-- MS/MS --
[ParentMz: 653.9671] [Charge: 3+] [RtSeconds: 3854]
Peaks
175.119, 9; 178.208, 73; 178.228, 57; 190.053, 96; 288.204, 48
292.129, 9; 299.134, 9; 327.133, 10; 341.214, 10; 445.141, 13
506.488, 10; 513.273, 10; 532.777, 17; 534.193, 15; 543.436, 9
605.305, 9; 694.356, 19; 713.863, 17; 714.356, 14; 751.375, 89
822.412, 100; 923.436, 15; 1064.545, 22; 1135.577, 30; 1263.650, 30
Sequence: (+42.01)-M(+15.99)ESGAYGAAK(+114.04)AGGSFDLR
Probability correct: 0.99
Modified residues: acetylation on the N-terminus, oxidation on M1 and a diglycine remnant of ubiquitin on K10 | Theoretical neutral mass: 1958.8792 Da | Precursor mass error: +0.1 ppm | Intensity explained: 70% | Bonds covered: 10 of 17 | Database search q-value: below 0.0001 | Order taken from the database: E2-A5, G7-A8, G13-D16
What each peak is:
- y8, 822.412
- b1, 190.053
- y7, 751.375
- y2, 288.204
- y12, 1263.650
- y10, 1135.577
- y9, 1064.545
- y6, 694.356
- y9^2, 532.777
- y13^2, 713.863
- b5, 534.193
- b4-H2O, 445.141
- int GAY, 292.129
- y1, 175.119

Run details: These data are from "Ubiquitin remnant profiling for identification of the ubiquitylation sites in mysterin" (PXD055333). The sample is from Homo sapiens. The sample: strain: HEK293T; material: cells; genotype: mysterin RING finger and ATPase mutant (H4014N/K2426A/K2775A) overexpression; extract: K-ε-GG ubiquitin remnant peptide enrichment. The proteins were cleaved with trypsin. The spectra come from Orbitrap Fusion Lumos, and fragmentation was by HCD.